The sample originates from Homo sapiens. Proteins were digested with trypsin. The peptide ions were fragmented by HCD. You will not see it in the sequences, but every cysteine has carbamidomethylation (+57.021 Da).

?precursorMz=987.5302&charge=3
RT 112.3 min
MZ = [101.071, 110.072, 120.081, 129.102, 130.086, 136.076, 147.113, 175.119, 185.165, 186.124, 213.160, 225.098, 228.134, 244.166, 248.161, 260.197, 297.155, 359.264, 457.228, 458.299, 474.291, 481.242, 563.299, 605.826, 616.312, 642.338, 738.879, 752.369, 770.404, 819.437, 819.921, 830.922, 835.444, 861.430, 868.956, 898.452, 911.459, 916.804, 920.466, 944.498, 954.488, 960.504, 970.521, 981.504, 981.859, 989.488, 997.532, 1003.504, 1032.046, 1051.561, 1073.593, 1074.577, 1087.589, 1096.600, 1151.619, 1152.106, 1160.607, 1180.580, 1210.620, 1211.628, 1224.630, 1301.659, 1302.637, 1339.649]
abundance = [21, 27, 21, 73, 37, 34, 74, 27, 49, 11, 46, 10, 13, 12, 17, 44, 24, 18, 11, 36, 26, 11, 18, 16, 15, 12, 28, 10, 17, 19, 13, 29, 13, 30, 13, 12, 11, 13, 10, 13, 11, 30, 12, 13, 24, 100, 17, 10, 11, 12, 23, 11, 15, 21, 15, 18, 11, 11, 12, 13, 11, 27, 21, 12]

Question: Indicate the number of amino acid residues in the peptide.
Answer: Peptide length = 27 residues.

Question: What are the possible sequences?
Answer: VLEDGKQQVQVVGLQEHLVNSADDVIK, firm, 99%

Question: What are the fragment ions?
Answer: 147.113: y1 +K | 260.197: y2 +I | 359.264: y3 +V | 474.291: y4 +D | 861.430: y8 | 960.504: y9 +V | 1073.593: y10 +L | 605.826: y11++ +H | 819.437: y15++ | 868.956: y16++ +V | 1032.046: y19++ +VQV | 916.804: y25+++ | 213.160: b2 +VL | 457.228: b4 +ED | 642.338: b6 +GK | 770.404: b7 +Q | 898.452: b8 +Q | 997.532: b9 +V | 563.299: b10++ +Q | 944.498: b17++ | 1301.659: b24++ | 129.102: y1-H2O | 130.086: y1-NH3 | 1087.589: y20-NH3++ | 1151.619: y21-NH3++ | 185.165: a2 | 981.859: prec-NH3+++ | 186.124: internal-GK | 228.134: internal-QV | 101.071: Q immonium | 110.072: H immonium